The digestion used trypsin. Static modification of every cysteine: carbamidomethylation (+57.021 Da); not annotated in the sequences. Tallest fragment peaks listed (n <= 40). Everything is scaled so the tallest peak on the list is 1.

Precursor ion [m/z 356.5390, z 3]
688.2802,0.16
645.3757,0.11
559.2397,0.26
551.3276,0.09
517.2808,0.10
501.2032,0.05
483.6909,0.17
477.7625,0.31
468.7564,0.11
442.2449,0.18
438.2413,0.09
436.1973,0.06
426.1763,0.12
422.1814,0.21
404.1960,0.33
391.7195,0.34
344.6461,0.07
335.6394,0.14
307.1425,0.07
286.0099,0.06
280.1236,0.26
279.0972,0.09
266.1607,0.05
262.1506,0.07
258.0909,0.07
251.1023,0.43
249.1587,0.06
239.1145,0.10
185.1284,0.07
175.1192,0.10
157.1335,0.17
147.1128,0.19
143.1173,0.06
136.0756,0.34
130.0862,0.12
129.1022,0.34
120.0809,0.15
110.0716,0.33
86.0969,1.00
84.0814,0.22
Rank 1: LATHKLPCK
Confidence: very high, 99%
Chemical formula: C47H82N14O12S
Calculated mass: 1066.5957 Da
Precursor error: -0.5 ppm
Matched intensity: 59%
Backbone bonds with an ion: 8 of 8
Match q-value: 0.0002
Precursor neutral mass: 1066.595 Da
Residues whose order the peaks leave open: none
Matched peaks: [(86.0969, "imm(L/I)"), (129.1022, "y1-H2O"), (391.7195, "y6^2"), (110.0716, "imm(H)"), (404.1960, "y3"), (477.7625, "y8^2"), (84.0814, "imm(K-NH3)"), (147.1128, "y1"), (442.2449, "y7^2"), (157.1335, "a2"), (130.0862, "y1-NH3"), (468.7564, "y8-H2O^2"), (645.3757, "y5"), (517.2808, "y4"), (239.1145, "internal TH"), (551.3276, "b5"), (307.1425, "y2"), (258.0909, "internal PC"), (185.1284, "b2"), (266.1607, "internal HK")]